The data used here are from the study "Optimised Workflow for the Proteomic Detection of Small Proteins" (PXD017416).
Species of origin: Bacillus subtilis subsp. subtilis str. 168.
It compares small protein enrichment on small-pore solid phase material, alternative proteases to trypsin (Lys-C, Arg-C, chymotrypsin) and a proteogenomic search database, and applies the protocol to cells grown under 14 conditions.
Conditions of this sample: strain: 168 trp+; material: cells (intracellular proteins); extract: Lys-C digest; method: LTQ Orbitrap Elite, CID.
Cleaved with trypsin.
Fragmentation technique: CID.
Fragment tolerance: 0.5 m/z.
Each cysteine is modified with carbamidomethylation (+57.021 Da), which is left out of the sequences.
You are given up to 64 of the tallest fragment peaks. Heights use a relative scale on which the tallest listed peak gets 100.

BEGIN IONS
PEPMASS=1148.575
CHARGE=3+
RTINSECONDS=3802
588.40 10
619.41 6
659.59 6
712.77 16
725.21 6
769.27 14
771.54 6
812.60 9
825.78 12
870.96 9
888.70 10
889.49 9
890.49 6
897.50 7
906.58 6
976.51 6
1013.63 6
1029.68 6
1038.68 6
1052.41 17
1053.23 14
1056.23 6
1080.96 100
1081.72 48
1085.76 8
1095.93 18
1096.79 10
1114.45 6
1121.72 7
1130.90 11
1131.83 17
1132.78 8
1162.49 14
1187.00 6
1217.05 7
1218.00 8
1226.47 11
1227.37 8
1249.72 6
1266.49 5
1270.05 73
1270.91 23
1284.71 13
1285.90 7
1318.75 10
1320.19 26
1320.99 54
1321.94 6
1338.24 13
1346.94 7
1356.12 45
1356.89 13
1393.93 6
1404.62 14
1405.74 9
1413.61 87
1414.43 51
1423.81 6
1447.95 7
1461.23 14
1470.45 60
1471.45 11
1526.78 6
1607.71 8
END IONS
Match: YDNLLDATSQYGPQDLLLGRDGLISTGYWAK
Confidence in the match: 99%
Mods: none | Monoisotopic mass: 3442.7045 Da | Cleavages seen: 14 of 30 | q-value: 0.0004
Ions assigned:
ion	m/z
y16+++	588.40
b5+	619.41
y6+	725.21
y14++ or y21-H2O+++	769.27
y7+	812.60
y15++	825.78
b8+	906.58
b9-NH3+	976.51
y9+	1038.68
y19++	1052.41
y20++	1080.96
y21++	1162.49
y22++	1226.47
b11-H2O+	1266.49
y23++	1270.05
b11+	1284.71
b11+ isotope	1285.90
y24++	1320.19
y25++	1356.12
y26++	1413.61
y13+	1423.81